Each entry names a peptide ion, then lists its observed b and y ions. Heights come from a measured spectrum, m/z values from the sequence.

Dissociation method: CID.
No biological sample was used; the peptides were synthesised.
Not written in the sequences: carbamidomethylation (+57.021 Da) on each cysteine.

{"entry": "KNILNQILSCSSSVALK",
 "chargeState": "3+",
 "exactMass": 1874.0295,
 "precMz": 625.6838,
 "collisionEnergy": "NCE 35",
 "mz": [215.65, 243.15, 260.20, 331.23, 346.20, 356.23, 412.75, 426.22, 430.30, 469.31, 512.81, 517.33, 526.28, 583.36, 592.83, 604.37, 636.34, 646.85, 679.86, 691.40, 703.87, 711.41, 723.37, 760.41, 772.91, 808.43, 816.95, 824.50, 851.43, 864.97, 873.97, 937.58, 938.46, 1024.61, 1051.55, 1164.63],
 "intensity": [4, 6, 6, 12, 3, 18, 32, 17, 7, 84, 29, 30, 31, 18, 12, 31, 3, 3, 9, 51, 8, 40, 6, 5, 10, 23, 9, 52, 42, 60, 2, 28, 100, 8, 31, 2],
 "ann": ["y4(2+)", "b2", "y2", "y3", "y7(2+)", "b3", "b7(2+)", "y8(2+)", "y4", "b4", "b9(2+)", "y5", "y10(2+)", "b5", "b10(2+)", "y6", "b11(2+)", "y12(2+)", "b12(2+)", "y7", "y13(2+)", "b6", "b13(2+)", "y14(2+)", "b14(2+)", "b15(2+)", "y15(2+)", "b7", "y8", "b16(2+)", "y16(2+)", "b8", "y9", "b9", "y10", "y11"]}

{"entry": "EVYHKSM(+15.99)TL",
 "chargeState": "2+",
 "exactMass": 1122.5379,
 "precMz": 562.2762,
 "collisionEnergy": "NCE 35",
 "mz": [229.12, 233.15, 366.69, 446.21, 448.22, 496.73, 497.75, 529.24, 595.31, 657.34, 732.37, 895.43],
 "intensity": [17, 8, 17, 17, 100, 33, 25, 17, 50, 8, 50, 33],
 "ann": ["b2", "y2", "y6(2+)", "b7(2+)", "y7(2+)", "b8(2+)", "y8(2+)", "b4", "y5", "b5", "y6", "y7"]}

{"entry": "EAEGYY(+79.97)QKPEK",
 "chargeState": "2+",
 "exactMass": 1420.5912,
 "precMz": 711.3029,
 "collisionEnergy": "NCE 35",
 "mz": [276.16, 330.13, 373.21, 436.70, 501.30, 518.23, 546.74, 550.21, 611.26, 629.36, 638.25, 646.78, 793.24, 872.39, 921.30, 1035.45, 1049.40, 1092.48, 1221.52, 1275.49],
 "intensity": [2, 2, 50, 4, 20, 11, 100, 3, 44, 20, 1, 15, 4, 75, 4, 12, 9, 33, 2, 8],
 "ann": ["y2", "b3", "y3", "y6(2+)", "y4", "y7(2+)", "y8(2+)", "b5", "y9(2+)", "y5", "b10(2+)", "y10(2+)", "b6", "y6", "b7", "y7", "b8", "y8", "y9", "b10"]}

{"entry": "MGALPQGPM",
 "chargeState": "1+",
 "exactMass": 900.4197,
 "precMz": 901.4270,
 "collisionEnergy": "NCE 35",
 "mz": [304.13, 470.24, 529.24, 598.30, 642.33, 655.32, 713.37, 752.38, 770.39],
 "intensity": [2, 1, 100, 8, 8, 17, 2, 7, 2],
 "ann": ["y3", "b5", "y5", "b6", "y6", "b7", "y7", "b8", "y8"]}

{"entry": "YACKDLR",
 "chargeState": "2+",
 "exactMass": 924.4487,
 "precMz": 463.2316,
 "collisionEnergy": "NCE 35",
 "mz": [175.12, 235.11, 288.20, 346.18, 376.18, 381.70, 395.14, 403.23, 523.23, 531.32, 638.26, 691.36, 751.34, 762.39],
 "intensity": [4, 2, 100, 8, 2, 5, 5, 4, 5, 5, 77, 9, 1, 1],
 "ann": ["y1", "b2", "y2", "y5(2+)", "b6(2+)", "y6(2+)", "b3", "y3", "b4", "y4", "b5", "y5", "b6", "y6"]}

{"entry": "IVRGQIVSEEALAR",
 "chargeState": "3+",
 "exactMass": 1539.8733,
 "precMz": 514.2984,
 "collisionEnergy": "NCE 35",
 "mz": [175.12, 185.13, 213.16, 246.16, 277.67, 334.22, 344.68, 359.24, 369.26, 383.75, 388.20, 426.28, 427.27, 430.28, 437.74, 491.79, 494.28, 554.34, 556.31, 558.31, 559.32, 586.82, 591.83, 648.37, 664.87, 667.42, 683.89, 688.36, 714.40, 766.49, 775.39, 853.53, 874.46, 982.57],
 "intensity": [6, 2, 3, 21, 1, 10, 4, 30, 2, 51, 39, 3, 13, 44, 13, 22, 4, 12, 36, 2, 50, 1, 48, 20, 7, 37, 7, 19, 3, 33, 100, 7, 6, 2],
 "ann": ["y1", "b3(2+)", "b2", "y2", "b5(2+)", "b6(2+)", "y6(2+)", "y3", "b3", "b7(2+)", "y7(2+)", "b4", "b8(2+)", "y4", "y8(2+)", "b9(2+)", "y9(2+)", "b5", "b10(2+)", "y10(2+)", "y5", "y11(2+)", "b11(2+)", "b12(2+)", "y12(2+)", "b6", "b13(2+)", "y6", "y13(2+)", "b7", "y7", "b8", "y8", "b9"]}

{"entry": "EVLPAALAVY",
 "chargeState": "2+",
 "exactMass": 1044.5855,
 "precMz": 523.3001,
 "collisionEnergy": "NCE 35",
 "mz": [182.08, 229.12, 281.15, 342.20, 352.19, 465.27, 510.29, 536.31, 581.33, 694.41, 704.40, 765.45, 864.52],
 "intensity": [38, 3, 11, 5, 17, 32, 4, 2, 34, 36, 13, 22, 100],
 "ann": ["y1", "b2", "y2", "b3", "y3", "y4", "b5", "y5", "b6", "b7", "y7", "b8", "b9"]}

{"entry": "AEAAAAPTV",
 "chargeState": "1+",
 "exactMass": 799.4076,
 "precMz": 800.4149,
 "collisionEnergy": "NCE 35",
 "mz": [272.12, 316.19, 343.16, 387.22, 414.20, 458.26, 485.24, 529.30, 582.29, 600.34, 683.34],
 "intensity": [4, 18, 5, 13, 13, 3, 100, 2, 3, 4, 9],
 "ann": ["b3", "y3", "b4", "y4", "b5", "y5", "b6", "y6", "b7", "y7", "b8"]}

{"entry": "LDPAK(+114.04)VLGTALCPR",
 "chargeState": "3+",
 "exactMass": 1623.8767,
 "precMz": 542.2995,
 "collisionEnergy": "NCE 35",
 "mz": [175.12, 229.12, 272.17, 273.15, 308.67, 326.17, 359.19, 369.71, 387.70, 397.21, 426.25, 432.20, 444.24, 454.76, 493.78, 505.29, 545.29, 597.35, 614.85, 616.32, 639.35, 650.36, 677.36, 698.89, 717.37, 725.89, 738.41, 756.40, 774.39, 851.50, 887.48, 908.52, 1009.57, 1080.60],
 "intensity": [6, 58, 36, 9, 4, 3, 10, 34, 7, 55, 100, 78, 7, 27, 4, 40, 6, 98, 3, 27, 45, 2, 50, 81, 17, 1, 51, 55, 63, 16, 2, 7, 1, 3],
 "ann": ["y1", "b2", "y2", "y4(2+)", "y5(2+)", "b3", "y6(2+)", "b6(2+)", "y7(2+)", "b4", "b7(2+)", "y3", "y8(2+)", "b8(2+)", "y9(2+)", "b9(2+)", "y4", "b11(2+)", "y10(2+)", "y5", "b5", "y11(2+)", "b12(2+)", "y12(2+)", "y6", "b13(2+)", "b6", "y13(2+)", "y7", "b7", "y8", "b8", "b9", "b10"]}

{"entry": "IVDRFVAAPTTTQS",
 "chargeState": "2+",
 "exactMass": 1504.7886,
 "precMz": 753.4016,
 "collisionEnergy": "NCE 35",
 "mz": [535.80, 586.33, 631.36, 634.30, 636.85, 700.88, 705.34, 730.42, 776.38, 801.46, 872.50, 875.45, 969.55, 1070.60, 1171.65, 1272.69],
 "intensity": [1, 2, 2, 82, 3, 4, 23, 18, 11, 27, 100, 2, 1, 4, 3, 1],
 "ann": ["b10(2+)", "b11(2+)", "b5", "y6", "b12(2+)", "b13(2+)", "y7", "b6", "y8", "b7", "b8", "y9", "b9", "b10", "b11", "b12"]}

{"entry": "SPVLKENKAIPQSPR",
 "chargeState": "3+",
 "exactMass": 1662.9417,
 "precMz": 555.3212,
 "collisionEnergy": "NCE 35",
 "mz": [284.16, 292.66, 349.20, 359.20, 448.77, 484.28, 487.26, 505.79, 540.82, 570.31, 584.32, 634.36, 654.38, 690.90, 697.40, 740.44, 768.43, 788.96, 896.52, 1080.64],
 "intensity": [2, 25, 2, 3, 6, 9, 8, 9, 9, 5, 100, 9, 3, 3, 11, 12, 11, 3, 3, 6],
 "ann": ["b3", "y5(2+)", "y6(2+)", "y3", "y8(2+)", "b9(2+)", "y4", "y9(2+)", "b10(2+)", "y10(2+)", "y5", "y11(2+)", "b6", "y12(2+)", "y6", "y13(2+)", "b7", "y14(2+)", "b8", "b10"]}

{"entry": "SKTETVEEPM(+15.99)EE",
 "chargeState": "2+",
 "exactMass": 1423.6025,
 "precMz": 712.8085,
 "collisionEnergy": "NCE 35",
 "mz": [277.10, 388.20, 424.14, 446.22, 501.24, 521.19, 547.27, 574.76, 639.28, 646.34, 650.23, 669.29, 775.38, 779.28, 878.34, 904.43, 979.39, 1001.48, 1108.44, 1148.51, 1209.48, 1277.56],
 "intensity": [4, 1, 5, 5, 1, 100, 11, 4, 32, 56, 29, 3, 42, 37, 14, 81, 9, 2, 2, 16, 6, 3],
 "ann": ["y2", "b7(2+)", "y3", "b4", "b9(2+)", "y4", "b5", "b10(2+)", "b11(2+)", "b6", "y5", "y11(2+)", "b7", "y6", "y7", "b8", "y8", "b9", "y9", "b10", "y10", "b11"]}

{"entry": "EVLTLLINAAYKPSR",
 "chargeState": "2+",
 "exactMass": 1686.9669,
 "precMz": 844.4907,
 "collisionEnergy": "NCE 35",
 "mz": [342.20, 359.20, 443.25, 453.74, 487.30, 510.29, 556.33, 566.83, 623.37, 650.36, 665.39, 669.42, 673.89, 713.92, 721.40, 730.44, 779.97, 782.50, 792.44, 896.55, 906.48, 967.58, 1019.56, 1038.62, 1132.65, 1201.68, 1245.73, 1329.78, 1346.78, 1459.86, 1513.86],
 "intensity": [6, 35, 5, 2, 29, 5, 10, 7, 9, 33, 2, 16, 22, 2, 36, 37, 7, 8, 30, 2, 100, 12, 93, 7, 73, 5, 21, 3, 14, 3, 2],
 "ann": ["b3", "y3", "b4", "y8(2+)", "y4", "y9(2+)", "b5", "y10(2+)", "y11(2+)", "y5", "b12(2+)", "b6", "y12(2+)", "b13(2+)", "y6", "y13(2+)", "y14(2+)", "b7", "y7", "b8", "y8", "b9", "y9", "b10", "y10", "b11", "y11", "b12", "y12", "y13", "b14"]}

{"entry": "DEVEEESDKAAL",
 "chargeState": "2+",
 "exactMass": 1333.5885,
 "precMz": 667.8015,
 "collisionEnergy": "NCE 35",
 "mz": [203.14, 245.08, 344.15, 402.27, 473.19, 517.30, 531.22, 545.77, 566.74, 602.23, 604.33, 610.29, 731.27, 733.37, 818.31, 862.42, 933.33, 991.46, 1061.43, 1090.53, 1132.46, 1203.50],
 "intensity": [3, 2, 2, 1, 3, 2, 6, 5, 56, 100, 5, 4, 4, 4, 2, 4, 2, 6, 8, 2, 35, 24],
 "ann": ["y2", "b2", "b3", "y4", "b4", "y5", "b9(2+)", "y10(2+)", "b10(2+)", "b5", "y6", "y11(2+)", "b6", "y7", "b7", "y8", "b8", "y9", "b9", "y10", "b10", "b11"]}